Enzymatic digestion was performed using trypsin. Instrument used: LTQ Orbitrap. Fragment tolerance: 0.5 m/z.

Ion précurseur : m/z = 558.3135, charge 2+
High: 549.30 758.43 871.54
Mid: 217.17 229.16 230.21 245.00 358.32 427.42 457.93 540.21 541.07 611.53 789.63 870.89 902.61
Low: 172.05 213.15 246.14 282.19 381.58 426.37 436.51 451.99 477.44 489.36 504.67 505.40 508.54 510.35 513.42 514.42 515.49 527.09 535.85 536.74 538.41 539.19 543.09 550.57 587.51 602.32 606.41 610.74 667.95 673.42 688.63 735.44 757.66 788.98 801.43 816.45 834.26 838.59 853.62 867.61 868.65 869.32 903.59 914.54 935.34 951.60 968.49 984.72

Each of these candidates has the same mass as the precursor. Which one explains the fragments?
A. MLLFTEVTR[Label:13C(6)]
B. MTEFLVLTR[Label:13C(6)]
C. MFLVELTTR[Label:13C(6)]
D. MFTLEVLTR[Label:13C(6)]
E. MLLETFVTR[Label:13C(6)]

Pick A, MLLFTEVTR[Label:13C(6)]. A count of matched b and y ions gives 15 for A, 4 for B, 4 for C, 4 for D and 11 for E.

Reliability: 0.99
Identified fragments: 217.17 a2 | 245.00 b2 | 282.19 y2 | 358.32 b3 | 427.42 y7-H2O++ | 505.40 b4 | 510.35 y4 | 549.30 precursor-H2O++ | 606.41 b5 | 611.53 y5 | 735.44 b6 | 758.43 y6 | 816.45 b7-H2O | 853.62 y7-H2O | 871.54 y7 | 984.72 y8